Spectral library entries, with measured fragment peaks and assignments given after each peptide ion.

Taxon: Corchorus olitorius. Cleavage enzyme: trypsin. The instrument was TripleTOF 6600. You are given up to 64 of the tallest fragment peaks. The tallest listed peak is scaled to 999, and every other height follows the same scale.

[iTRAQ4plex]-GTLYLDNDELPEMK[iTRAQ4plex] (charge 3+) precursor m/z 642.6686
120.088 250
136.076 219 Y immonium
145.114 125
147.118 125
160.106 156
199.115 94
227.110 219
229.130 94
283.138 94
291.213 314 y1+
303.200 208
323.214 125
324.686 156 y4++
379.191 94
388.272 134 a3+
416.255 531 b3+
420.254 94
420.307 125
422.250 568 y2+
458.783 156
466.260 94
536.325 94
551.333 250 a4+
552.309 125
579.321 624 b4+
595.391 94
596.825 158
631.412 94
645.435 250
648.363 999 y4+
670.383 94
692.398 189 b5+
698.291 125
722.851 94
729.386 64
757.510 94
807.475 127
808.438 64
818.366 62
822.359 62
840.435 62
841.480 62
853.401 62
922.471 94
974.482 62
987.581 94
989.498 62
1021.424 94
1021.495 62
1029.442 62
1036.472 69 b8+
1059.561 31
1078.499 62
1078.566 31
1103.513 31
1103.597 31
1139.519 62
1147.555 62 b9-H2O+
1165.554 94 b9+
1166.486 31
1278.633 62 b10+
1415.358 62
1551.707 62
1551.782 33
Reliability: confident, 99%

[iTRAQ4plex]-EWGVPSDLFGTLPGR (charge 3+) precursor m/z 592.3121
113.074 199
120.078 596 F immonium
158.093 199 y1-NH3+
173.094 199
175.120 596 y1+
177.104 298
243.107 199
263.142 298
291.212 497
300.124 497
301.688 199
329.187 597 y3+
363.165 298
372.320 397
387.155 199
388.177 397
418.248 626
491.337 298
517.251 707 b3+
565.297 397
577.351 199
578.227 199
583.356 199
600.339 999 y6+
601.331 199
605.400 298
616.317 993 b4+
688.339 199
700.345 199
700.393 298
721.365 497
728.357 397
729.428 199 y7-H2O+
747.427 298 y7+
791.257 199
824.294 199
834.420 386
842.415 497
851.334 99
851.403 99
861.483 199
905.528 199
915.442 298 b7+
940.514 298
1028.514 199 b8+
1146.057 83
1226.696 83
1301.691 88
1924.199 199
Reliability: confident, 99%

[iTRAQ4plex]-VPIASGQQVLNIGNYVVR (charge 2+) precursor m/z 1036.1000
120.084 65
143.104 82
145.111 999 cleaved tag
161.109 82
175.121 98 y1+
183.145 114
228.128 50
232.135 65
244.176 115 b1+
282.184 65 int PIA
291.219 65
329.163 49
356.195 82 int QQV
357.205 49
377.177 82 int NYV
443.275 49
456.231 74
460.252 49
501.268 49
520.328 49
527.225 49
532.245 49
542.341 50
552.208 82
562.284 65
568.345 49
590.272 49
617.558 49
634.320 49
648.333 49
682.331 49
700.430 34
707.333 49
708.378 49
786.371 49
797.416 53
797.482 65 b7+
802.443 49
820.457 65 y7+
885.439 50
907.995 49
917.478 49 y8-NH3+
934.500 114 y8+
935.470 49
964.478 65
986.998 33
1047.588 118 y9+
1084.806 33
1121.638 51
1134.524 49
1137.684 49 b10+
1146.690 49 y10+
1147.669 83
1153.482 33
1166.020 33
1177.820 33
1274.691 98 y11+
1402.790 82 y12+
1459.798 82 y13+
1546.809 147 y14+
1547.848 82
1617.888 180 y15+
1618.860 82
1730.964 49 y16+
Reliability: confident, 99%